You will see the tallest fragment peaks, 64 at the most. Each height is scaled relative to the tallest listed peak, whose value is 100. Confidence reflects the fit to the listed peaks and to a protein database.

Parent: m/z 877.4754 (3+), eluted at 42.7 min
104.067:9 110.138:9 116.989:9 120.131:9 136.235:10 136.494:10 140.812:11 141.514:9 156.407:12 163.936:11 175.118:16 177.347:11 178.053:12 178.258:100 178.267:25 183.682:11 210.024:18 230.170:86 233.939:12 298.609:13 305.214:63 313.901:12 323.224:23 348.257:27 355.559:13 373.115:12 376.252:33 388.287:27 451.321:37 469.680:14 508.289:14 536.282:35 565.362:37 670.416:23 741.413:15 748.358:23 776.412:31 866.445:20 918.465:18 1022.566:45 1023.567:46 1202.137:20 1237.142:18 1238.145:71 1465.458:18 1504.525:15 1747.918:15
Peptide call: [TMTpro]-AC[Carbamidomethyl]PDAVEK[TMTpro]EPC[Carbamidomethyl]SLNK[TMTpro] (confidence 0.99)
Calculated mass: 2629.4025 Da | Species: Mus musculus | Observed mass: 2629.404 Da | Order not shown by the fragments: P3-D4, A5-V6, E7-E9, P10-L13
Interpreted peaks: 305.214 -> tag ion; 1023.567 -> y6 M+1; 1022.566 -> y6; 451.321 -> y1; 565.362 -> y2; 536.282 -> b2; 376.252 -> b1; 348.257 -> a1; 748.358 -> b4; 918.465 -> b6; 508.289 -> a2; 373.115 -> int C[Carbamidomethyl]PD

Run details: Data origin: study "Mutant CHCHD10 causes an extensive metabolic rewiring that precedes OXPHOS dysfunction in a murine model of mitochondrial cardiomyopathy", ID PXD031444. Organism of origin: Mus musculus. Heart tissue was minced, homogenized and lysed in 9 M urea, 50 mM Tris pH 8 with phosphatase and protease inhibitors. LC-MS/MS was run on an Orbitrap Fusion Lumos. Sample details: material: heart. Peptides were produced with trypsin as the protease. MS instrument: Orbitrap Fusion Lumos | fragmentation: HCD.